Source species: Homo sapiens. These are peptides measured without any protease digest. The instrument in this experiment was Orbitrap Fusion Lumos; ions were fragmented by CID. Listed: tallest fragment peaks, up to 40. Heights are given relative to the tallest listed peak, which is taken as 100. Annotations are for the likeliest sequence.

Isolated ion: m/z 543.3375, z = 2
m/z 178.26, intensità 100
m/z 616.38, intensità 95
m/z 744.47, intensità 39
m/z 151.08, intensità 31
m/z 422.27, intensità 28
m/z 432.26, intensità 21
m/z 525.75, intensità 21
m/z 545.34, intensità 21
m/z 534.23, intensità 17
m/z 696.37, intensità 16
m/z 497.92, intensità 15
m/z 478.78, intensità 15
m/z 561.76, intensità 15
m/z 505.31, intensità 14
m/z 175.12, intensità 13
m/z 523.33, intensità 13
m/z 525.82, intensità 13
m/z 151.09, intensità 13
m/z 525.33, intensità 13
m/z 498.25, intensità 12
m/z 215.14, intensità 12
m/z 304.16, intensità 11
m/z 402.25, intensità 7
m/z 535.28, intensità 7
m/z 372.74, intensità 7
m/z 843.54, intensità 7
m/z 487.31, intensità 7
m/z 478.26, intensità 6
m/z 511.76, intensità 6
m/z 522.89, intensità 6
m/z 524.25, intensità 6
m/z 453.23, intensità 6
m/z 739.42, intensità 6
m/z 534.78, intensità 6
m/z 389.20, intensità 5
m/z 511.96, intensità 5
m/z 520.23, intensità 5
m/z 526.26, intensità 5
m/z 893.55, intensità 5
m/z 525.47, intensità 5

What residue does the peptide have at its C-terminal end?
Arginine (R)

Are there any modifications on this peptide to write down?
The answer is no.

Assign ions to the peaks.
[(175.12, "y1 +R"), (304.16, "y2 +E"), (432.26, "y3 +K"), (545.34, "y4 +I"), (616.38, "y5 +A"), (744.47, "y6 +K"), (372.74, "y6++"), (843.54, "y7 +V"), (422.27, "y7++"), (523.33, "b5-H2O"), (893.55, "b8-H2O"), (215.14, "a2")]

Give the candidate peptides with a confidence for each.
EIVKAIKER - 99%